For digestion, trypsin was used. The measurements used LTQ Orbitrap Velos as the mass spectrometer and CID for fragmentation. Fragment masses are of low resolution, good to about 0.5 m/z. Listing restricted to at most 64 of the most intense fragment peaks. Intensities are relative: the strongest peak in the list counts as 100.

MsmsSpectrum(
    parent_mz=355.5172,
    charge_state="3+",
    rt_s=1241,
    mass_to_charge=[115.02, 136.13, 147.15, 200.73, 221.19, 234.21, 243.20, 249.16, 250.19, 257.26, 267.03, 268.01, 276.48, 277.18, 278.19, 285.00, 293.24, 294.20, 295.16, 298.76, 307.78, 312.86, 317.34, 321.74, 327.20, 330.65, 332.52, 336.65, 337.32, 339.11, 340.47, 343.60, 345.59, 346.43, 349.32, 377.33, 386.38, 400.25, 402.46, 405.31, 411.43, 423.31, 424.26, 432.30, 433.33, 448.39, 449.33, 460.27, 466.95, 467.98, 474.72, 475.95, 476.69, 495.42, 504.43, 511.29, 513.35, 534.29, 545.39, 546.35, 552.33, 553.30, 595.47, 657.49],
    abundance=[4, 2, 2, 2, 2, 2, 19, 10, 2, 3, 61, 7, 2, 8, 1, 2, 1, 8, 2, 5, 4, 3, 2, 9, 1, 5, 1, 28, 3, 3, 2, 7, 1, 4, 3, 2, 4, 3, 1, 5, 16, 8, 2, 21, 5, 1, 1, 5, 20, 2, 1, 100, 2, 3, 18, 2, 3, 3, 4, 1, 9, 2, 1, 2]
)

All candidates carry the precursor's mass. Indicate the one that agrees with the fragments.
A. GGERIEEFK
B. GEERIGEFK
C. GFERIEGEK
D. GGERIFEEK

It's A: GGERIEEFK. Ion matches (b and y): 15 for A, 7 for B, 3 for C and 13 for D.

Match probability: 0.99
Matched peaks: y2 (294.20) | y3 (423.31) | y4 (552.33) | y6++ (411.43) | y7++ (475.95) | y8++ (504.43) | y8+++ (336.65) | b2 (115.02) | b4 (400.25) | b5 (513.35) | b5++ (257.26) | b6++ (321.74) | b7++ (386.38) | y7-H2O++ (466.95) | y3 isotope (424.26) | y4 isotope (553.30)